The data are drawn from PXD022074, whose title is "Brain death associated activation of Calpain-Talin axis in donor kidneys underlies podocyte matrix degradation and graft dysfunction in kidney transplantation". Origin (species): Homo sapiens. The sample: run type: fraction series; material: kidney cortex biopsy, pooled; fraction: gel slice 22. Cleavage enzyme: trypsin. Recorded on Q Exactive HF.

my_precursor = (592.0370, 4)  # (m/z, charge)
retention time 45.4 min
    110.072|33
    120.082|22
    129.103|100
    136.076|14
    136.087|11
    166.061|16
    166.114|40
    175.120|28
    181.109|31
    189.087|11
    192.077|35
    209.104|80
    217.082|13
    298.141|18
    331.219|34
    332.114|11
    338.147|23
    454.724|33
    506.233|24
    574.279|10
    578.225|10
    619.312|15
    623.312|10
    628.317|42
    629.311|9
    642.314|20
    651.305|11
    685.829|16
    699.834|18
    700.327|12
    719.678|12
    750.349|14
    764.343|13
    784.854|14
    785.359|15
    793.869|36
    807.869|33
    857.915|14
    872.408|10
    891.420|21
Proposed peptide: AHES[Formyl]VVKSEDFSLPAYMDRR (confidence 0.75); or AHESVVKS[Formyl]EDFSLPAYMDRR (confidence 0.05)
Neutral mass: 2364.119 Da
Fragment annotation (best match):
209.104 b2
628.317 y10^2
166.114 y2^2
793.869 y13^2
331.219 y2
110.072 imm. H
454.724 y7^2
181.109 a2
175.120 y1
338.147 b3
120.082 imm. F
891.420 y7-NH3
685.829 y11^2
619.312 y10-H2O^2
785.359 y13-NH3^2
750.349 y12^2
136.076 imm. Y
857.915 y14^2
217.082 int(SE)
719.678 y18^3
651.305 b6
189.087 int(SE-CO)
578.225 int(PAYMD)
574.279 y19^4
623.312 a6